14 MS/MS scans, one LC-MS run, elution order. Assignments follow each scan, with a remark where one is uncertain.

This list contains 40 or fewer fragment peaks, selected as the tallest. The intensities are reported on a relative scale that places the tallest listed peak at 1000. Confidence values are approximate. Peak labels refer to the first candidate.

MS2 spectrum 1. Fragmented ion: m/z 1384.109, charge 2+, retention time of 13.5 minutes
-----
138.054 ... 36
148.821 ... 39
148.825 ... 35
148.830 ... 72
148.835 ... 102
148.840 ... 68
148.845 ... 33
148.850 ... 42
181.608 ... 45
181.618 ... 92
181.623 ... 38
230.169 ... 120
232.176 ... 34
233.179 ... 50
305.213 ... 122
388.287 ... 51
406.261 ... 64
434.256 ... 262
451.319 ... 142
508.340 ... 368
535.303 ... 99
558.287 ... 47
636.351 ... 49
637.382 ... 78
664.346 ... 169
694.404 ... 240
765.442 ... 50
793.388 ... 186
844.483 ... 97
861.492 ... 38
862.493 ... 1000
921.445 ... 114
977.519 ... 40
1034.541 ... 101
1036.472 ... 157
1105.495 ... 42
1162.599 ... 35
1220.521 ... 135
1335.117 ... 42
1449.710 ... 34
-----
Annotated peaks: whole tag 305.213 | a1 406.261 | b1 434.256 | y1 451.319 | y2 508.340 | b2 535.303 | a3 636.351 | y3 637.382 | b3 664.346 | y4 694.404 | y5 765.442 | b4 793.388 | y6-H2O 844.483 | y6 862.493 | b5 921.445 | y7 977.519 | y8 1034.541 | b6 1036.472 | b7-H3PO4 1105.495 | y9 1162.599 | b8-H3PO4 1220.521 | parent-H3PO4++ 1335.117 | y12 1449.710
Plausible peptides:
- [TMTpro]-ETEEQDS[Phospho]DSAEQGDPAGEGK[TMTpro]	0.95

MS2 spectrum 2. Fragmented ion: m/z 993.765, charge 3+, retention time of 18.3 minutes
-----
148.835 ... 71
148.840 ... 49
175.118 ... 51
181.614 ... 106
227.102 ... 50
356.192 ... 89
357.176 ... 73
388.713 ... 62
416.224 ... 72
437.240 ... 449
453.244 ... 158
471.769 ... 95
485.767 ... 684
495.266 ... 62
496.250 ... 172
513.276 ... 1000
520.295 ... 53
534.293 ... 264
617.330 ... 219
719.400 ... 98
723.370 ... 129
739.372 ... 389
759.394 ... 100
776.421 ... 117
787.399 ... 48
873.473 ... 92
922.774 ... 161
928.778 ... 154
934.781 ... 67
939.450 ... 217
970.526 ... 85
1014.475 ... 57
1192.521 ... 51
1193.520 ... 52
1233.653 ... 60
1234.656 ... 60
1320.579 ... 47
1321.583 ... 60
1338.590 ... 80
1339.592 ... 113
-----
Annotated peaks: y1 175.118 | int. EP 227.102 | b4++ 388.713 | y4 416.224 | b5++ 437.240 | b6++ 485.767 | y5-H2O 495.266 | y5-NH3 496.250 | y5 513.276 | b7++ 534.293 | b9-H3PO4++ 617.330 | b3 719.400 | b11-H3PO4++ 723.370 | y7 739.372 | b4-NH3 759.394 | b4 776.421 | b13-H3PO4++ 787.399 | b5 873.473 | y9 939.450 | b6 970.526 | b9-H3PO4 1233.653 | b9-H3PO4 isotope 1234.656 | y14-H3PO4 1338.590 | y14-H3PO4 isotope 1339.592
Plausible peptides:
- [TMTpro]-REEGPPPPS[Phospho]PDGASS[Phospho]DAEPEPPSGR	0.55
- [TMTpro]-REEGPPPPS[Phospho]PDGAS[Phospho]SDAEPEPPSGR	0.40

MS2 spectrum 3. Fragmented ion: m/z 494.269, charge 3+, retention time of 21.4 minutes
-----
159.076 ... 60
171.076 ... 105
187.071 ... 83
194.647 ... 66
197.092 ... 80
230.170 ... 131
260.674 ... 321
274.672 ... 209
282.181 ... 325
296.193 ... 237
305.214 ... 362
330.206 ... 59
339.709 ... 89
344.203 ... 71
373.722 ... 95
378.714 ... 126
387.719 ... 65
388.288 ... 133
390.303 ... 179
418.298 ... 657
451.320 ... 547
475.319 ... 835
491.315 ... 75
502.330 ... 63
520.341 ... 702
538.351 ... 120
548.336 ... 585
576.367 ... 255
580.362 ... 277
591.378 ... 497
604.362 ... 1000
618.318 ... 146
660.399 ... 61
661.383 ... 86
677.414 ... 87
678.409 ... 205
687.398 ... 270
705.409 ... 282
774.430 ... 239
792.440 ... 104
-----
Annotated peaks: int. SA 159.076 | int. GE 187.071 | y2-H3PO4++ 260.674 | y3-H3PO4++ 296.193 | whole tag 305.214 | y4-H3PO4++ 339.709 | a1 390.303 | b1 418.298 | y1 451.320 | b2 475.319 | y2-H3PO4 520.341 | a3 576.367 | y3-H3PO4 591.378 | b3 604.362 | y2 618.318 | a4 677.414 | y4-H3PO4 678.409 | b4-H2O 687.398 | b4 705.409 | b5-H2O 774.430 | b5 792.440
Plausible peptides:
- [TMTpro]-LGETSAS[Phospho]K[TMTpro]	0.99

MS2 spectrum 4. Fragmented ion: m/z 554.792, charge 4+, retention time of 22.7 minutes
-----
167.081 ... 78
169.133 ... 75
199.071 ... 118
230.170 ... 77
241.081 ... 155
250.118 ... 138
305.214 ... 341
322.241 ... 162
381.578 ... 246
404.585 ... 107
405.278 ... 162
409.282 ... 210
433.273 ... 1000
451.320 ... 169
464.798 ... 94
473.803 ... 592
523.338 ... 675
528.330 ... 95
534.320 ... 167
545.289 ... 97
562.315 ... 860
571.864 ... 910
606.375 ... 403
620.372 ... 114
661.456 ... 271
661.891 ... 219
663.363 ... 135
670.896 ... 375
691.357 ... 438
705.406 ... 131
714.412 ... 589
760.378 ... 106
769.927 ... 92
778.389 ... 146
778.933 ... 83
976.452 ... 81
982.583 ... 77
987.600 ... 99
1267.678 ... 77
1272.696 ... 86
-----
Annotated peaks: whole tag 305.214 | y7+++ 381.578 | a1 405.278 | y4++ 409.282 | b1 433.273 | y1 451.320 | y5-H2O++ 464.798 | y5++ 473.803 | y6++ 523.338 | a2 534.320 | b2-NH3 545.289 | b2 562.315 | y7++ 571.864 | y8-H3PO4++ 606.375 | y3 661.456 | a3 663.363 | y9-H3PO4++ 670.896 | b3 691.357 | y10-H3PO4++ 714.412 | b4-H2O 760.378 | b4 778.389 | y11-H3PO4++ 778.933 | b6-H3PO4 976.452
Plausible peptides:
- [TMTpro]-QEESES[Phospho]PVERPLK[TMTpro]	0.99

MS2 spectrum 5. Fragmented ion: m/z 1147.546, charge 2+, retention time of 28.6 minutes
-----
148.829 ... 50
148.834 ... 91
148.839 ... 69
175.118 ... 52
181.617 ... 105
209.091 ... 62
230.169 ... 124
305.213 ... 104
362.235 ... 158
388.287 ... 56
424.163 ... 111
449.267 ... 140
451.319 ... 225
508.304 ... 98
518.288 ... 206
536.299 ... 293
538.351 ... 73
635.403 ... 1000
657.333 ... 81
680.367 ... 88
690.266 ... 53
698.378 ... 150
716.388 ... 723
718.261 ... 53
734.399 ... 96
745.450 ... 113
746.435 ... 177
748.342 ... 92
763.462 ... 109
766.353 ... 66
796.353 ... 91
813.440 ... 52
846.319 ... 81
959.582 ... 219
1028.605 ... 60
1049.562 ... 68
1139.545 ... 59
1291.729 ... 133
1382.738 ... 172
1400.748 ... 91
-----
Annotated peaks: whole tag 305.213 | b1 362.235 | b2 449.267 | y1 451.319 | a3 508.304 | b3-H2O 518.288 | b3 536.299 | y2 538.351 | y3 635.403 | b5-H3PO4 716.388 | int. PPC[Carbamidomethyl]S[Phospho]PV 718.261 | y4-H2O 745.450 | y4-NH3 746.435 | y4 763.462 | b5-H2O 796.353 | b6-H3PO4 813.440 | y6 959.582 | y7-H3PO4 1028.605 | y10-H3PO4 1382.738
Plausible peptides:
- [TMTpro]-GSSPT[Phospho]PPC[Carbamidomethyl]S[Phospho]PVQPSK[TMTpro]	0.90
- [TMTpro]-GSS[Phospho]PTPPC[Carbamidomethyl]S[Phospho]PVQPSK[TMTpro]	0.10

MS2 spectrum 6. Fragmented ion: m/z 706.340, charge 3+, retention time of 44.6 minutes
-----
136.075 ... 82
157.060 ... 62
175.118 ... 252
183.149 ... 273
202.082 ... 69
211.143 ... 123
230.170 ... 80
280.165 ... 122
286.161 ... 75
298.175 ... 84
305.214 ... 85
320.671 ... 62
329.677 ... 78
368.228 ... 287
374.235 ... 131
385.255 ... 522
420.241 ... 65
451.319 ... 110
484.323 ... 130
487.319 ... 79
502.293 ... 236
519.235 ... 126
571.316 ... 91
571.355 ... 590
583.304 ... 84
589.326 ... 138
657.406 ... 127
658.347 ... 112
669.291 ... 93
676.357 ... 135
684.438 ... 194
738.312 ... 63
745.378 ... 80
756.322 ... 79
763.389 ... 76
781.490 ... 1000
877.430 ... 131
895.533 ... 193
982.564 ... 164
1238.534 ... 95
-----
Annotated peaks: y1 175.118 | int. PI-CO 183.149 | int. SN 202.082 | int. PI 211.143 | int. PIS-H2O 280.165 | int. PIS 298.175 | whole tag 305.214 | y3-NH3 368.228 | y3 385.255 | y4 484.323 | b2-H3PO4 502.293 | y5 571.355 | b3-H3PO4 589.326 | b3-H2O 669.291 | b4-H3PO4 676.357 | y6 684.438 | b4-H2O 756.322 | b5-H3PO4 763.389 | y7 781.490 | b6-H3PO4 877.430 | y8 895.533 | y9 982.564 | b9-H3PO4 1238.534
Plausible peptides:
- [TMTpro]-S[Phospho]QSSSNC[Carbamidomethyl]SNPISVPLR	0.98

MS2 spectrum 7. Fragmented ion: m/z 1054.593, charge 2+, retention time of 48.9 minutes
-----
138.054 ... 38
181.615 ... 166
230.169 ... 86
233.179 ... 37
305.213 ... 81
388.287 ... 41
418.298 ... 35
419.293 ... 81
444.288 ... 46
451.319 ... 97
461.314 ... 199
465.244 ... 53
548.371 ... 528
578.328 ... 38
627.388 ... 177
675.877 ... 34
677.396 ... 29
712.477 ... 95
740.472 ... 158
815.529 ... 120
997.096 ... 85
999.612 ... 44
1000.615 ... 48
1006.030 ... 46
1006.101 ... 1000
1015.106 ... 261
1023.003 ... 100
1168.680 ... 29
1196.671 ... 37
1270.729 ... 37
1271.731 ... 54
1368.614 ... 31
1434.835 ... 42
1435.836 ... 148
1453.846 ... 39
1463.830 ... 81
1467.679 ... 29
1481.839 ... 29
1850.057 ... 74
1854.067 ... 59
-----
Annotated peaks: whole tag 305.213 | y1 451.319 | b1 461.314 | y2 548.371 | b3-H3PO4 627.388 | b4-H3PO4 740.472 | y5 815.529 | y7 999.612 | y7 isotope 1000.615 | y10 1270.729 | y10 isotope 1271.731
Plausible peptides:
- [TMTpro]-RPS[Phospho]LPSSPSPGLPK[TMTpro]	0.98

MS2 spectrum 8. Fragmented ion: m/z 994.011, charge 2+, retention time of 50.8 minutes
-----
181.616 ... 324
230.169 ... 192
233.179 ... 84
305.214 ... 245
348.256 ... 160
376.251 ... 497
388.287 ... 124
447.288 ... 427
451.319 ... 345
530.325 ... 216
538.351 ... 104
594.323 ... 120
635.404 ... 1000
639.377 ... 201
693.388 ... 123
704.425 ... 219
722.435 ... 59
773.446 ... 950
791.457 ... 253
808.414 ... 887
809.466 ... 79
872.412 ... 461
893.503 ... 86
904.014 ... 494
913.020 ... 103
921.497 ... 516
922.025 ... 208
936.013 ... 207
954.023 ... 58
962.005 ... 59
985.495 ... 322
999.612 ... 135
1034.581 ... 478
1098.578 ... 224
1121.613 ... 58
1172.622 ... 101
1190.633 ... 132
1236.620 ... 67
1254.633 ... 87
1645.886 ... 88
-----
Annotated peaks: whole tag 305.214 | a1 348.256 | b1 376.251 | b2 447.288 | y1 451.319 | b3-CH4SO 530.325 | y2 538.351 | b3 594.323 | y3 635.404 | b4-CH4SO 693.388 | y4-H2O 704.425 | y4 722.435 | y5-H3PO4 791.457 | b5-CH4SO 808.414 | b5 872.412 | b6-CH4SO 921.497 | parent-CH4SO++ 962.005 | b6 985.495 | b7-CH4SO 1034.581 | b7 1098.578 | b9-H3PO4 1254.633
Plausible peptides:
- [TMTpro]-AAM[Oxidation]YDIIS[Phospho]SPSK[TMTpro]	0.60
- [TMTpro]-AAM[Oxidation]YDIISS[Phospho]PSK[TMTpro]	0.35

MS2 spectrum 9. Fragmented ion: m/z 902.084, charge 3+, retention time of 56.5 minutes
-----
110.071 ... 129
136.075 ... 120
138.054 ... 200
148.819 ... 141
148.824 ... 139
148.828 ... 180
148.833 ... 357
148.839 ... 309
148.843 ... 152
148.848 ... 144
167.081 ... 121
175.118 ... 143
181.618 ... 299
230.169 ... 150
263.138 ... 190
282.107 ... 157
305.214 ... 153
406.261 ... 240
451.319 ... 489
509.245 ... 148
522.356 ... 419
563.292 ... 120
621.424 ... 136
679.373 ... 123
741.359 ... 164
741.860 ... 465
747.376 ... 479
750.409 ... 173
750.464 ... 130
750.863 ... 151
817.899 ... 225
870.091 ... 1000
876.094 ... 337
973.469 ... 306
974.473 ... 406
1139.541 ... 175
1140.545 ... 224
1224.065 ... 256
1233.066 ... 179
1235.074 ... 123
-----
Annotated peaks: imm(Y) 136.075 | y1 175.118 | whole tag 305.214 | b1 406.261 | y5 563.292 | b3 679.373 | y14-H3PO4++ 741.359 | y7 747.376 | b4 750.409 | y9 973.469 | y11-H3PO4 1139.541 | y11-H3PO4 isotope 1140.545
Plausible peptides:
- [TMTpro]-TWSAPYDGERPS[Phospho]PEPSPFGSR	0.90

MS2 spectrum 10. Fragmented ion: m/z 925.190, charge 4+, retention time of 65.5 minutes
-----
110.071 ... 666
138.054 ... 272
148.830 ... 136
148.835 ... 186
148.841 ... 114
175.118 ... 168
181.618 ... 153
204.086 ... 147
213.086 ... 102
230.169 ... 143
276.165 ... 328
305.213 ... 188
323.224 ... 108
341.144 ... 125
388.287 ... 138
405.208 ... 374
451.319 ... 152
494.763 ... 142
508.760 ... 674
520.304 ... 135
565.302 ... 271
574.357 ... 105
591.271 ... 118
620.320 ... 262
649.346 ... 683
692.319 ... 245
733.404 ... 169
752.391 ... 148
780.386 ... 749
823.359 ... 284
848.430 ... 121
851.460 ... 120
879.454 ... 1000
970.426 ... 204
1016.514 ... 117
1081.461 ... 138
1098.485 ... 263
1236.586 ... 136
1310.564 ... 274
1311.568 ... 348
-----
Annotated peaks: imm(H) 110.071 | y1 175.118 | int. PD 213.086 | y2 276.165 | whole tag 305.213 | int. PDQ 341.144 | y3 405.208 | b6++ 508.760 | b2 520.304 | b7++ 565.302 | y5 591.271 | b3 649.346 | y6 692.319 | a4 752.391 | b4 780.386 | y7 823.359 | a5 851.460 | b5 879.454 | y8 970.426 | b6 1016.514 | y9-NH3 1081.461 | y9 1098.485 | y11 1310.564 | y11 isotope 1311.568
Plausible peptides:
- [TMTpro]-SQEMVHLVNK[TMTpro]ESSET[Phospho]PDQFMTADETR	0.55
- [TMTpro]-SQEMVHLVNK[TMTpro]ES[Phospho]SETPDQFMTADETR	0.25
- [TMTpro]-SQEMVHLVNK[TMTpro]ESS[Phospho]ETPDQFMTADETR	0.20

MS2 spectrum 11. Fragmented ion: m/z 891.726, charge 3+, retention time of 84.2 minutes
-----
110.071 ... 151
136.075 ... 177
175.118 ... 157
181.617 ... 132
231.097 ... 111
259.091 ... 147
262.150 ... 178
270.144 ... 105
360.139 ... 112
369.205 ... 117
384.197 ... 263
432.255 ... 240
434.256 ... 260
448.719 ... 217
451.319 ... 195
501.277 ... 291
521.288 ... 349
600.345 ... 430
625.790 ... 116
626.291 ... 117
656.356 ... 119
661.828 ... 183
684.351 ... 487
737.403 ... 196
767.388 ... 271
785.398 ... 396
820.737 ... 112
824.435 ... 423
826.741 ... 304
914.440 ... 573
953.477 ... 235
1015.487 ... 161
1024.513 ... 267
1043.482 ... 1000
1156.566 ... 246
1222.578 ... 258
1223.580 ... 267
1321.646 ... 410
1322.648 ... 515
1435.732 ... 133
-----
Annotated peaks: imm(H) 110.071 | imm(Y) 136.075 | y1 175.118 | int. TE 231.097 | int. EE 259.091 | y2 262.150 | int. TEE 360.139 | y7-H3PO4++ 369.205 | y4 432.255 | b1 434.256 | y5-H3PO4 501.277 | b2 521.288 | y6-H3PO4 600.345 | a3 656.356 | b3 684.351 | y7-H3PO4 737.403 | b4-H2O 767.388 | b4 785.398 | y8-H3PO4 824.435 | b5 914.440 | y9-H3PO4 953.477 | a6 1015.487 | y10-H3PO4 1024.513 | b6 1043.482 | b7 1156.566
Plausible peptides:
- [TMTpro]-ESYTEEIVS[Phospho]EAESHVS[Phospho]GISR	0.99

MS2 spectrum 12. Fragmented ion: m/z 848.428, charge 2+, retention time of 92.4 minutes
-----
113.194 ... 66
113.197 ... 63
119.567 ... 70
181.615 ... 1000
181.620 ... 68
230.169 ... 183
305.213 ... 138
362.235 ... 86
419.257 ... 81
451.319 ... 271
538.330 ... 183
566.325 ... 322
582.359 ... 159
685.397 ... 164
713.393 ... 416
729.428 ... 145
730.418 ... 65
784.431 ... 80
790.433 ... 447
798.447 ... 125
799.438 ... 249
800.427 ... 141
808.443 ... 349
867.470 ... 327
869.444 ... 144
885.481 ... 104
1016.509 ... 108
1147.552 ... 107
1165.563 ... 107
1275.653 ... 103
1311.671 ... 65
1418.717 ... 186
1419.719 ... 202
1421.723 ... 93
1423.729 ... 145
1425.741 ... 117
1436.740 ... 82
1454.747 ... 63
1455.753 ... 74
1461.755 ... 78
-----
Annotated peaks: whole tag 305.213 | b1 362.235 | b2 419.257 | y1 451.319 | a3 538.330 | b3 566.325 | y2 582.359 | a4 685.397 | b4 713.393 | y3 729.428 | y4-H3PO4 798.447 | parent-H3PO4++ 799.438 | b5 800.427 | b6-H3PO4 869.444 | y5-H3PO4 885.481 | b7-H3PO4 1016.509 | b8-H3PO4 1147.552
Plausible peptides:
- [TMTpro]-GGFFSS[Phospho]FMK[TMTpro]	0.99

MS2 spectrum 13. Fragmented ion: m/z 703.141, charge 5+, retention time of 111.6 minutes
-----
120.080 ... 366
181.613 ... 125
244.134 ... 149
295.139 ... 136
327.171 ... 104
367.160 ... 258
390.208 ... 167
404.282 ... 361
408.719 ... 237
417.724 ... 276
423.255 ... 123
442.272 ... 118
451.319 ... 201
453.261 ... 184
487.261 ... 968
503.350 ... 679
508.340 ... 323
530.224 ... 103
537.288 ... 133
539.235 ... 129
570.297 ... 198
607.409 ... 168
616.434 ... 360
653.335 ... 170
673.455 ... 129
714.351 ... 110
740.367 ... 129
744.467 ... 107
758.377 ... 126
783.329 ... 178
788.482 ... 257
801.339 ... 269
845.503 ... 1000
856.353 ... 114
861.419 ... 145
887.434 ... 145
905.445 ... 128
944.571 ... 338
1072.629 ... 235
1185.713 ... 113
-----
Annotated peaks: imm(F) 120.080 | y5++ 244.134 | int. PPGD 367.160 | y4 390.208 | b1 404.282 | y5 487.261 | b2 503.350 | int. PPGDY 530.224 | y6-H3PO4 570.297 | b3 616.434 | b4 673.455 | y8-H3PO4 758.377 | b5 788.482 | b6 845.503 | y8 856.353 | y9-H3PO4 905.445 | b7 944.571 | b8 1072.629 | b9 1185.713
Plausible peptides:
- [TMTpro]-VVLGDGVQLPPGDYSTT[Phospho]PGGTLFSTT[Phospho]PGGTR	0.45
- [TMTpro]-VVLGDGVQLPPGDYS[Phospho]TTPGGTLFSTT[Phospho]PGGTR	0.10
- [TMTpro]-VVLGDGVQLPPGDYST[Phospho]TPGGTLFSTT[Phospho]PGGTR	0.10
- [TMTpro]-VVLGDGVQLPPGDYSTTPGGT[Phospho]LFSTT[Phospho]PGGTR	0.10

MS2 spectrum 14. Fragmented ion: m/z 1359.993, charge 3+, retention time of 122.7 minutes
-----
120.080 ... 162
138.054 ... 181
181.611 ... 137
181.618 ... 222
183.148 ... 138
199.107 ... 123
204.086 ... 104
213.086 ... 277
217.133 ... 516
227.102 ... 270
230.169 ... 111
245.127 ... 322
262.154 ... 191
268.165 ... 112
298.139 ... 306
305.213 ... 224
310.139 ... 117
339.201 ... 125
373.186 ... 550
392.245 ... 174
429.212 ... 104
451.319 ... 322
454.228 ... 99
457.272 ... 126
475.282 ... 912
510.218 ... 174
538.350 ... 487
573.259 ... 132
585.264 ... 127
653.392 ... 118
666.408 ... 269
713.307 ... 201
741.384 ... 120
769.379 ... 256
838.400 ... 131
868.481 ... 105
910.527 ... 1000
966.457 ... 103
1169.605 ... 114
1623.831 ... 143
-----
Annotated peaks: imm(F) 120.080 | int. PE-CO 199.107 | int. PD 213.086 | int. FP-CO 217.133 | int. PE 227.102 | int. FP 245.127 | int. PLG 268.165 | int. PEA 298.139 | whole tag 305.213 | int. PDP 310.139 | int. QPL 339.201 | int. PFQ 373.186 | b1 392.245 | y1 451.319 | int. PLGAD 454.228 | b2-H3PO4 475.282 | int. PEAPD 510.218 | y2 538.350 | b2 573.259 | int. PDPFQ 585.264 | y3 666.408 | a4 741.384 | b4 769.379 | b5-H2O 838.400 | y5 910.527 | b6-H2O 966.457 | y8 1169.605
Plausible peptides:
- [TMTpro]-ST[Phospho]PVSQLGSADFPEAPDPFQPLGADSGDPFQSK[TMTpro]	0.85

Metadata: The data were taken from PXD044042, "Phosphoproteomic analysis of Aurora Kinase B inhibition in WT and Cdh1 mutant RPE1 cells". Sample source (organism): Homo sapiens. Recorded for this sample: strain: RPE1; material: cells; tmt mix: wild type and Cdh1 mutant, barasertib and untreated. The sample was digested using trypsin. MS instrument: Orbitrap Eclipse | fragmentation: HCD.